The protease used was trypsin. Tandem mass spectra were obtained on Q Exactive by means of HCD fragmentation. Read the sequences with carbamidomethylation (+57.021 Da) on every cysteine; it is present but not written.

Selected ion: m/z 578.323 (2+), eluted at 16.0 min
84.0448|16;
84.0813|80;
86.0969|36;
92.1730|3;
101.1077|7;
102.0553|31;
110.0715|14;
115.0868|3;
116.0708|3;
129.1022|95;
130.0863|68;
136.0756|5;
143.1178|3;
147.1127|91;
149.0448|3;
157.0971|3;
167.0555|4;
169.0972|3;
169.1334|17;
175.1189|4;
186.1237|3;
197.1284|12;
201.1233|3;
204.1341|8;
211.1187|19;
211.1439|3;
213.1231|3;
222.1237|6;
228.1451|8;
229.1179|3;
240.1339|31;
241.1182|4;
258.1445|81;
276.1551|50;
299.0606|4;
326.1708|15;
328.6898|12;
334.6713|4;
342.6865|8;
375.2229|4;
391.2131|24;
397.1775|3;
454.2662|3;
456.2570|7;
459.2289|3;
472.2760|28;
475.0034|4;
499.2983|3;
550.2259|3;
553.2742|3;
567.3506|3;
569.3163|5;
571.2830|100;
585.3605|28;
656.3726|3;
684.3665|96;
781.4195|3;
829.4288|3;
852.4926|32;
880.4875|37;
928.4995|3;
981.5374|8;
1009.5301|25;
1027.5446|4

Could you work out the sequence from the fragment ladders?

The 2+ precursor ion, m/z 578.323, has neutral mass 1154.631 Da.

Starting from water plus a proton (19.018), the y series reads from the C-terminus:
y1 147.1127: +128.0949 = K
y2 276.1551: +129.0424 = E
y3 375.2229: +99.0678 = V
y4 472.2760: +97.0531 = P
y5 585.3605: +113.0845 = L/I
y7 829.4288: +244.0683 = a gap, perhaps D + E, or M(+15.99) + P
y8 928.4995: +99.0707 = V
From the last y ion to the whole peptide (MH+): 227.14 = a gap, perhaps A + R, or L/I + N, or Q + V

b series, read from the N-terminus, starting from a proton (1.007):
b2 228.1451: +227.1378 = a gap, perhaps A + R, or L/I + N, or Q + V
b4 456.2570: +228.1119 = a gap, perhaps D + L/I, or E + V, or M + P
b5 571.2830: +115.0260 = D
b6 684.3665: +113.0835 = L/I
b7 781.4195: +97.0530 = P
b8 880.4875: +99.0680 = V
b9 1009.5301: +129.0426 = E
Step from the final b ion to the whole peptide (MH+ - H2O): 128.10 = K

The complement of y 829.4288 lies 129.04 from b 456.2570: E

Sequence with mass gaps: <227.1378>VEDLPVEK. L = Leu or Ile.

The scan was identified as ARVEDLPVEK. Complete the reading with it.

227.1378 = AR (calculated 227.138)
Total: 1154.630 Da calculated, 1154.631 Da from the precursor.

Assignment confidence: firm
Ion assignments: imm(E-H2O) (84.0448), imm(K-NH3) (84.0813), imm(L/I) (86.0969), imm(K) (101.1077), imm(E) (102.0553), y_1-H2O (129.1022), y_1-NH3 (130.0863), y_1 (147.1127), int PV-CO (169.1334), int PV (197.1284), int VE-CO (201.1233), b_2-NH3 (211.1187), int LP (211.1439), b_2 (228.1451), int VE (229.1179), y_2-H2O (258.1445), y_2 (276.1551), int DLP (326.1708), b_6++ (342.6865), y_3 (375.2229), b_7++ (391.2131), y_4-H2O (454.2662), b_4 (456.2570), y_4 (472.2760), b_5-H2O (553.2742), y_5-H2O (567.3506), precursor-H2O++ (569.3163), b_5 (571.2830), y_5 (585.3605), a_6 (656.3726), b_6 (684.3665), b_7 (781.4195), y_7 (829.4288), a_8 (852.4926), b_8 (880.4875), y_8 (928.4995), a_9 (981.5374), b_9 (1009.5301)